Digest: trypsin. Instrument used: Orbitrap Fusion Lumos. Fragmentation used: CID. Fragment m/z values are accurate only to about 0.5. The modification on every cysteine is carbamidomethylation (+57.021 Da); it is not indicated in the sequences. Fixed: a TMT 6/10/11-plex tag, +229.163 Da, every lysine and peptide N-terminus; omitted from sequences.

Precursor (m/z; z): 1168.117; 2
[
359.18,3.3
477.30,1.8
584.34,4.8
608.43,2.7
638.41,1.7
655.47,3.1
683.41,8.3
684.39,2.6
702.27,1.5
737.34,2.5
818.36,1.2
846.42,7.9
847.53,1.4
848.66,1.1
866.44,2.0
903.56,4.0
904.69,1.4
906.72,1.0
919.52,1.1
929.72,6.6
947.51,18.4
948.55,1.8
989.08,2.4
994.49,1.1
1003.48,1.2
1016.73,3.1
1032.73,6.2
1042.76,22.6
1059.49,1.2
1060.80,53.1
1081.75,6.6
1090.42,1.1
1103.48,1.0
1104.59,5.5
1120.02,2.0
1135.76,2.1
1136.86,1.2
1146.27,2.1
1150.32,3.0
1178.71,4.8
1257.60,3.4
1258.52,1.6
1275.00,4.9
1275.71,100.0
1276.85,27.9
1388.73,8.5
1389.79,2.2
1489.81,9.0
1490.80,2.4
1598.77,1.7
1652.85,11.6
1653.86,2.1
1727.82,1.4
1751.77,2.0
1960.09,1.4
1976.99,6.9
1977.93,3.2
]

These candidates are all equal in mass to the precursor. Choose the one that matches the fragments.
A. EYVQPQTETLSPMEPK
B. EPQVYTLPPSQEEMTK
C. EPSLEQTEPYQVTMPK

Pick B, EPQVYTLPPSQEEMTK. Matching the b and y ions to the spectrum gives 6 for A, 24 for B and 4 for C.

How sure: 0.99
Matched peaks: 1275.71: y9, 1060.80: b7, 1276.85: y9 isotope, 1042.76: b7-H2O, 947.51: b6, 1652.85: y12, 1489.81: y11, 1388.73: y10, 683.41: b4, 846.42: b5, 1976.99: y15, 1081.75: y7, 1032.73: a7, 1178.71: y8, 584.34: b3, 1257.60: y9-H2O, 359.18: b1, 1977.93: y15 isotope, 655.47: a4, 608.43: y3, 684.39: b4 isotope, 737.34: y4, 989.08: y15 2+, 1490.80: y11 isotope, 1389.79: y10 isotope, 1653.86: y12 isotope, 866.44: y5, 948.55: b6 isotope, 477.30: y2, 1258.52: y9-H2O isotope, 847.53: b5 isotope, 994.49: y6